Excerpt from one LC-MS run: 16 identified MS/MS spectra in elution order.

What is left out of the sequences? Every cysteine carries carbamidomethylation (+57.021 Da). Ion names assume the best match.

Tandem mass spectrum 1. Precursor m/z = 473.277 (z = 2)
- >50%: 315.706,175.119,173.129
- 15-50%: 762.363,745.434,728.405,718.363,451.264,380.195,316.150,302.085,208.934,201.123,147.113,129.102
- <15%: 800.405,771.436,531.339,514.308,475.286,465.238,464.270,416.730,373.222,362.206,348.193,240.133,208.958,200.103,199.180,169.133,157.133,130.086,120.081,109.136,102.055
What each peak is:
- 175.12: y1 +R
- 531.34: y4 +TVR
- 315.71: y5++ +V
- 745.43: y6 +D
- 373.22: y6++
- 201.12: b2 +TV
- 316.15: b3 +D
- 771.44: b7
- 514.31: y4-NH3
- 728.41: y6-NH3
- 173.13: a2
- 464.27: p-H2O++
Likeliest peptide: TVDVTVRR (almost certain)
PTMs: none
Intensity explained: 53%
Cleavages seen: 4 of 7
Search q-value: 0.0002

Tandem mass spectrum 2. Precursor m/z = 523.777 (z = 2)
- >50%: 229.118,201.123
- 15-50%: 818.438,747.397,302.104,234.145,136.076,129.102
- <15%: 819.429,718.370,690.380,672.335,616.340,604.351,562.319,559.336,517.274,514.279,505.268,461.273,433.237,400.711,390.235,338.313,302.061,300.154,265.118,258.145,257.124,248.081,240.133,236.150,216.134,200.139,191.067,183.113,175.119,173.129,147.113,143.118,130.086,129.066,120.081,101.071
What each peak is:
- 147.11: y1 +K
- 461.27: y4 +SNI
- 562.32: y5 +T
- 690.38: y6 +Q
- 747.40: y7 +G
- 818.44: y8 +A
- 229.12: b2 +DL
- 300.15: b3 +A
- 129.10: y1-H2O
- 130.09: y1-NH3
- 400.71: y8-H2O++
- 201.12: a2
- 129.07: int. AG
- 257.12: int. AGQ
- 101.07: immonium Q
Likeliest peptide: DLAGQTSNIK (almost certain)
PTMs: none
Intensity explained: 65%
Cleavages seen: 6 of 9
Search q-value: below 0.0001
Protein's organism: Liquorilactobacillus hordei

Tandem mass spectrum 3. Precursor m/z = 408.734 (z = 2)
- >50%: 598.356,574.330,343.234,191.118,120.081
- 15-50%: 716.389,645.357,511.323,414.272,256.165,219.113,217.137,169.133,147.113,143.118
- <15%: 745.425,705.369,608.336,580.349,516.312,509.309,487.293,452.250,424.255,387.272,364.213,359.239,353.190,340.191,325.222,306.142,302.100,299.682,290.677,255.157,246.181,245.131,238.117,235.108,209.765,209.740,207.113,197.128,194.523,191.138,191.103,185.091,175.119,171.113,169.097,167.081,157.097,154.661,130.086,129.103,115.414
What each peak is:
- 147.11: y1 +K
- 246.18: y2 +V
- 343.23: y3 +P
- 414.27: y4 +A
- 511.32: y5 +P
- 256.17: y5++
- 598.36: y6 +S
- 299.68: y6++
- 745.43: y7 +F
- 219.11: b2 +AF
- 306.14: b3 +S
- 129.10: y1-H2O
- 130.09: y1-NH3
- 325.22: y3-H2O
- 580.35: y6-H2O
- 290.68: y6-H2O++
- 364.21: y7-H2O++
- 191.12: a2
- 157.10: int. SP-CO
- 167.08: int. SP-H2O
- 169.10: int. PA
- 169.13: int. PV-CO
- 185.09: int. SP
- 197.13: int. PV
- 207.11: int. FS-CO
- 235.11: int. FS
- 120.08: immonium F
Likeliest peptide: AFSPAPVK (almost certain)
PTMs: none
Intensity explained: 69%
Cleavages seen: 7 of 7
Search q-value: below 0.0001

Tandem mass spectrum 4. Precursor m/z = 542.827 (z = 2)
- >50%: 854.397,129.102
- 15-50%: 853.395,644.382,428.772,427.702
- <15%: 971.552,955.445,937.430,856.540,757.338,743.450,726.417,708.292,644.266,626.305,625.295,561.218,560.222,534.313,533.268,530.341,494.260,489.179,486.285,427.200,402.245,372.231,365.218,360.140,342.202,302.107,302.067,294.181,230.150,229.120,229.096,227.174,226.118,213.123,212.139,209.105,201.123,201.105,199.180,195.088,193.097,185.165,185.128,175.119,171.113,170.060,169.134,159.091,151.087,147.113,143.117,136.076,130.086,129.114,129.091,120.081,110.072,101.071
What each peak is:
- 175.12: y1 +R
- 402.25: y3 +NL
- 530.34: y4 +K
- 644.38: y5 +N
- 743.45: y6 +V
- 372.23: y6++
- 856.54: y7 +L
- 428.77: y7++
- 971.55: y8 +D
- 486.29: y8++
- 229.12: b2 +LD
- 342.20: b3 +L
- 726.42: y6-NH3
- 201.12: a2
- 534.31: p-NH3++
- 129.11: immonium R
Likeliest peptide: LDLVNKNLR (almost certain)
PTMs: none
Intensity explained: 23%
Cleavages seen: 7 of 8
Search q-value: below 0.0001
Protein's organism: Liquorilactobacillus hordei

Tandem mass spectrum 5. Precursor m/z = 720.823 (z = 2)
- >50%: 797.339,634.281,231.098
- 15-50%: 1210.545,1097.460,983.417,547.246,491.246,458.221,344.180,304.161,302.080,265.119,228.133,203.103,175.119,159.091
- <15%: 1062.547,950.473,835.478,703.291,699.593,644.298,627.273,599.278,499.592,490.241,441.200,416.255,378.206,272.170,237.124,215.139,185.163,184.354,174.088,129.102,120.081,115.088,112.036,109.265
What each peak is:
- 175.12: y1 +R
- 304.16: y2 +E
- 547.25: y5 +GAD
- 634.28: y6 +S
- 797.34: y7 +Y
- 983.42: y8 +W
- 1097.46: y9 +N
- 1210.55: y10 +L
- 231.10: b2 +TE
- 344.18: b3 +L
- 458.22: b4 +N
- 644.30: b5 +W
- 441.20: b4-NH3
- 627.27: b5-NH3
- 203.10: a2
- 228.13: int. LN
- 159.09: immonium W
Likeliest peptide: TELNWYSGADER (almost certain)
PTMs: none
Intensity explained: 77%
Cleavages seen: 8 of 11
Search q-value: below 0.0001
Protein's organism: Liquorilactobacillus hordei

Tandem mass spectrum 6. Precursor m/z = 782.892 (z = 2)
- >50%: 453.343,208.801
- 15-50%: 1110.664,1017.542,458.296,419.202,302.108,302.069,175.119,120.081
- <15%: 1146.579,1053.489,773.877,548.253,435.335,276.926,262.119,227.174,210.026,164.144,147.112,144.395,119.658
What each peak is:
- 175.12: y1 +R
- 1017.54: y9
- 1146.58: y10 +E
- 419.20: b3 +RFD
- 548.25: b4 +E
- 773.88: p-H2O++
- 120.08: immonium F
Likeliest peptide: RFDEPTGETILMR (highly likely)
PTMs: none
Intensity explained: 27%
Cleavages seen: 3 of 12
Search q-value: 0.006
Protein's organism: Liquorilactobacillus hordei

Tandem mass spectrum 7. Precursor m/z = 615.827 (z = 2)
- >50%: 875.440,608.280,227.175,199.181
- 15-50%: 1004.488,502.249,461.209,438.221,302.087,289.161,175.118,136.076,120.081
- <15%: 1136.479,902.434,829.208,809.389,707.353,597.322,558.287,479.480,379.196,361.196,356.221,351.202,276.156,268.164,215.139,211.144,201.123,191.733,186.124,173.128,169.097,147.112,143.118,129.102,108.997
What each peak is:
- 175.12: y1 +R
- 289.16: y2 +N
- 461.21: y4 +GD
- 608.28: y5 +F
- 707.35: y6 +V
- 875.44: y8 +PA
- 438.22: y8++
- 1004.49: y9 +E
- 227.18: b2 +II
- 356.22: b3 +E
- 199.18: a2
- 169.10: int. PA
- 268.16: int. PAV
- 120.08: immonium F
Likeliest peptide: IIEPAVFGDNR (almost certain)
PTMs: none
Intensity explained: 67%
Cleavages seen: 7 of 10
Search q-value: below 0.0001
Protein's organism: Liquorilactobacillus hordei

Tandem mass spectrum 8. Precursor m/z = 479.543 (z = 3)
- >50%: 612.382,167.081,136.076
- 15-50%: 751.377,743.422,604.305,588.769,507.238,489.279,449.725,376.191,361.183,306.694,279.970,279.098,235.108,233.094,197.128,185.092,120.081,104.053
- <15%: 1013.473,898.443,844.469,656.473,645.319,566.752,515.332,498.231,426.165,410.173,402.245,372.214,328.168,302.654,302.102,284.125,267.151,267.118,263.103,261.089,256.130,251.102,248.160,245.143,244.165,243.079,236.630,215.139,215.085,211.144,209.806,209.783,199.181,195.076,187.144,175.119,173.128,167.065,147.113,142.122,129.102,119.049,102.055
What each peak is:
- 175.12: y1 +R
- 361.18: y3 +GE
- 489.28: y4 +K
- 245.14: y4++
- 604.31: y5 +D
- 302.65: y5++
- 751.38: y6 +F
- 376.19: y6++
- 898.44: y7 +F
- 449.73: y7++
- 1013.47: y8 +D
- 507.24: y8++
- 588.77: y9++ +Y
- 261.09: b2 +EM
- 236.63: y4-NH3++
- 498.23: y8-H2O++
- 243.08: b2-H2O
- 102.06: a1
- 233.09: a2
- 235.11: int. DF-CO
- 251.10: int. YD-CO
- 263.10: int. DF
- 279.10: int. YD
- 410.17: int. DFF
- 426.17: int. YDF
- 104.05: immonium M
- 120.08: immonium F
- 136.08: immonium Y
Likeliest peptide: EMYDFFDKGER (almost certain)
PTMs: none
Intensity explained: 58%
Cleavages seen: 8 of 10
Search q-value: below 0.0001
Protein's organism: Liquorilactobacillus hordei
Likely also present: ITMPLVGAR, charge 2, m/z 479.28; its peaks: b2 215.14, y4 402.25, y5 515.33, y6 612.38, y7 743.42, y8 844.47

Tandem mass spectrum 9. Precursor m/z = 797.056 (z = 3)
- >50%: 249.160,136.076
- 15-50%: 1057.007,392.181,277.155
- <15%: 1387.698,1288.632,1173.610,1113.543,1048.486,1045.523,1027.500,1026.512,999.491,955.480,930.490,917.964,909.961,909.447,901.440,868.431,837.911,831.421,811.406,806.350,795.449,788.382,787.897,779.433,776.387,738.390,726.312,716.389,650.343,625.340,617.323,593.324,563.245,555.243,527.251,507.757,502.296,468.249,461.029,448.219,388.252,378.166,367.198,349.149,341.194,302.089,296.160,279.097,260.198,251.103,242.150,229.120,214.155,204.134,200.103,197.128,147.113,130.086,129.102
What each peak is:
- 147.11: y1 +K
- 260.20: y2 +I
- 388.25: y3 +Q
- 502.30: y4 +N
- 617.32: y5 +D
- 716.39: y6 +V
- 831.42: y7 +D
- 930.49: y8 +V
- 1045.52: y9 +D
- 1173.61: y10 +K
- 1288.63: y11 +D
- 1387.70: y12 +V
- 811.41: y14++ +AY
- 868.43: y15++ +N
- 917.96: y16++ +V
- 999.49: y17++ +Y
- 1057.01: y18++ +D
- 1113.54: y19++ +L
- 277.16: b2 +YL
- 392.18: b3 +D
- 555.24: b4 +Y
- 129.10: y1-H2O
- 130.09: y1-NH3
- 1027.50: y9-H2O
- 909.45: y16-NH3++
- 1048.49: y18-NH3++
- 249.16: a2
- 527.25: a4
- 214.16: int. QI-CO
- 229.12: int. LD
- 242.15: int. QI
- 251.10: int. DY-CO
- 279.10: int. DY
- 349.15: int. NAY
- 378.17: int. DYV
- 448.22: int. YVNA
- 136.08: immonium Y
Likeliest peptide: YLDYVNAYVDKDVDVDNQIK (almost certain)
PTMs: none
Intensity explained: 78%
Cleavages seen: 18 of 19
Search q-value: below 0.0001
Protein's organism: Liquorilactobacillus hordei

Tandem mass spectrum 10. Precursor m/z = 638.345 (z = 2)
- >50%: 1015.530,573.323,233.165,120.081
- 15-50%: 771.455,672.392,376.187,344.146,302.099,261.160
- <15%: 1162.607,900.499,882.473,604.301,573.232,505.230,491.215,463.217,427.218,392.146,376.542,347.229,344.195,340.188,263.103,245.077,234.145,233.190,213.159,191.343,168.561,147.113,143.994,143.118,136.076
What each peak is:
- 147.11: y1 +K
- 234.15: y2 +S
- 347.23: y3 +L
- 573.32: y5 +PE
- 672.39: y6 +V
- 771.46: y7 +V
- 900.50: y8 +E
- 1015.53: y9 +D
- 1162.61: y10 +F
- 261.16: b2 +LF
- 376.19: b3 +D
- 505.23: b4 +E
- 604.30: b5 +V
- 233.17: a2
- 245.08: int. DE
- 263.10: int. FD
- 340.19: int. PEL
- 344.15: int. DEV
- 392.15: int. FDE
- 427.22: int. PELS
- 491.22: int. FDEV
- 120.08: immonium F
Likeliest peptide: LFDEVVPELSK (almost certain)
PTMs: none
Intensity explained: 89%
Cleavages seen: 9 of 10
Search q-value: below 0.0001
Protein's organism: Liquorilactobacillus hordei

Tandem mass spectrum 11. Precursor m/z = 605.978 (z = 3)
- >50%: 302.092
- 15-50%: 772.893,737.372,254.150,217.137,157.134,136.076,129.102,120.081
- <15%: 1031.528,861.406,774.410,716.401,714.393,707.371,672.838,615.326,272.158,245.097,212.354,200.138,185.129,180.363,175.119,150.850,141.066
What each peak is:
- 175.12: y1 +R
- 774.41: y6
- 1031.53: y8 +WA
- 672.84: y11++ +ALE
- 737.37: y12++ +E
- 772.89: y13++ +A
- 272.16: b3 +GTI
- 141.07: b2-H2O
- 254.15: b3-H2O
Likeliest peptide: GTIAEALEWAKEDQVR (highly likely)
PTMs: none
Intensity explained: 34%
Cleavages seen: 6 of 15
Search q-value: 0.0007
Protein's organism: Liquorilactobacillus hordei

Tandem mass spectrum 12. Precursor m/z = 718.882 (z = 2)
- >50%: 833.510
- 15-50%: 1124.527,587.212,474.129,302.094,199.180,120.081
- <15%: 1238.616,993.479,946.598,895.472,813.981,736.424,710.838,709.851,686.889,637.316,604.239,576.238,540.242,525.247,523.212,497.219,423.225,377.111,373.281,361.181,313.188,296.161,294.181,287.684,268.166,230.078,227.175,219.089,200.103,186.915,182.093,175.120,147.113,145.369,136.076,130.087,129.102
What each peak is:
- 147.11: y1 +K
- 373.28: y3 +LL
- 833.51: y7
- 946.60: y8 +L
- 230.08: b3 +GGD
- 377.11: b4 +M[+15.9949]
- 604.24: b6 +NL
- 129.10: y1-H2O
- 130.09: y1-NH3
- 474.13: b5-NH3
- 540.24: b6-CH4SO
- 587.21: b6-NH3
- 199.18: int. LL-CO
- 227.18: int. LL
- 136.08: immonium Y
Likeliest peptide: GGDM[+15.9949]NLPVTYLLK (highly likely)
PTMs: oxidation on M4
Intensity explained: 50%
Cleavages seen: 6 of 12
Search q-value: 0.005
Protein's organism: Liquorilactobacillus hordei

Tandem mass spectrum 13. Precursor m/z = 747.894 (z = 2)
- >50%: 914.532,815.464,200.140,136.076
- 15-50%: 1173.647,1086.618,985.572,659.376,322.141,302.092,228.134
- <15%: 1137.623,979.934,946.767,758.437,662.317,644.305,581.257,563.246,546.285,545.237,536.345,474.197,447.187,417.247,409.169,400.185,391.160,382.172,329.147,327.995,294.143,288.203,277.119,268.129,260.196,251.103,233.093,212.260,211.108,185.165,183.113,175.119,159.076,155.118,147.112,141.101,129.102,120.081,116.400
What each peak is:
- 175.12: y1 +R
- 288.20: y2 +L
- 417.25: y3 +E
- 546.29: y4 +E
- 659.38: y5 +L
- 758.44: y6 +V
- 815.46: y7 +G
- 914.53: y8 +V
- 985.57: y9 +A
- 1086.62: y10 +T
- 1173.65: y11 +S
- 159.08: b2 +TG
- 322.14: b3 +Y
- 409.17: b4 +S
- 581.26: b6 +TA
- 391.16: b4-H2O
- 563.25: b6-H2O
- 662.32: b7-H2O
- 294.14: a3
- 228.13: int. AVG
- 233.09: int. YS-H2O
- 251.10: int. YS
- 136.08: immonium Y
Likeliest peptide: TGYSTAVGVLEELR (almost certain)
PTMs: none
Intensity explained: 72%
Cleavages seen: 12 of 13
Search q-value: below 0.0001
Protein's organism: Liquorilactobacillus hordei

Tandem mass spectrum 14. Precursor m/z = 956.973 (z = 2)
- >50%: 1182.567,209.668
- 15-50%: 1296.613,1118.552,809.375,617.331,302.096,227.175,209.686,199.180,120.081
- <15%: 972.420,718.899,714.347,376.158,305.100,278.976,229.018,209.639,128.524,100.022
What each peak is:
- 809.38: y7
- 972.42: y8 +Y
- 1182.57: y10 +PI
- 1296.61: y11 +N
- 227.18: b2 +IL
- 617.33: b5 +ENF
- 714.35: b6-NH3
- 199.18: a2
- 376.16: int. NFN
- 120.08: immonium F
Likeliest peptide: ILENFNPIYDATVM[+15.9949]EK (highly likely)
PTMs: oxidation on M14
Intensity explained: 55%
Cleavages seen: 5 of 15
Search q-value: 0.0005
Protein's organism: Liquorilactobacillus hordei

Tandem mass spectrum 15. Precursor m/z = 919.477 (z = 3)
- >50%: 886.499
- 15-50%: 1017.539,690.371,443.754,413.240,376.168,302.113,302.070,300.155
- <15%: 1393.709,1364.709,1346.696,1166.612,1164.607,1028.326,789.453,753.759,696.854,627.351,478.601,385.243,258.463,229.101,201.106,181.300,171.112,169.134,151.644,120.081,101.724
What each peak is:
- 690.37: y7
- 789.45: y8 +V
- 886.50: y9 +P
- 443.75: y9++
- 1017.54: y10 +M
- 1164.61: y11 +F
- 696.85: y13++ +PM
- 171.11: b2 +LG
- 300.16: b3 +E
- 413.24: b4 +I
- 1166.61: b11
- 1364.71: b13 +PT
- 385.24: a4
- 201.11: int. PM-CO
- 229.10: int. PM
- 376.17: int. PMF
- 120.08: immonium F
Likeliest peptide: LGEIITPHGTFPTPMFMPVGTQASVK (highly likely)
PTMs: none
Intensity explained: 74%
Cleavages seen: 10 of 25
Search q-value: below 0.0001
Protein's organism: Liquorilactobacillus hordei

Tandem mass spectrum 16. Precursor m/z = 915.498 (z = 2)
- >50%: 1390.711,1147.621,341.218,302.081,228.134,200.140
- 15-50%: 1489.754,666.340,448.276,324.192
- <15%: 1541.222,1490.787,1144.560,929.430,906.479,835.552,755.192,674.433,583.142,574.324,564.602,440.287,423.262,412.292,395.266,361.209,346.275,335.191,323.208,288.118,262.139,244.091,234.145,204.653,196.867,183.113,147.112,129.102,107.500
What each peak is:
- 147.11: y1 +K
- 234.15: y2 +S
- 335.19: y3 +T
- 448.28: y4 +L
- 674.43: y6 +LL
- 1147.62: y10
- 1390.71: y12 +NE
- 1489.75: y13 +V
- 228.13: b2 +QV
- 341.22: b3 +L
- 440.29: b4 +V
- 129.10: y1-H2O
- 323.21: b3-H2O
- 324.19: b3-NH3
- 423.26: b4-NH3
- 666.34: b6-NH3
- 200.14: a2
- 412.29: a4
- 906.48: p-H2O++
- 244.09: int. NE
Likeliest peptide: QVLVNEPNMMLLLTSK (almost certain)
PTMs: none
Intensity explained: 68%
Cleavages seen: 9 of 15
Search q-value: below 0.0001
Protein's organism: Liquorilactobacillus hordei

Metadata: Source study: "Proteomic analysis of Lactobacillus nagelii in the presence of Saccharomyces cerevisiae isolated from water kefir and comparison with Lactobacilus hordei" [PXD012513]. The sample: organism: Liquorilactobacillus hordei; strain: TMW 1.1822; material: whole culture cells; treatment: none (single culture); time: 10 hour; medium: water kefir medium. The protein sample was treated with trypsin for digestion. Run on Q Exactive HF, fragmented with HCD.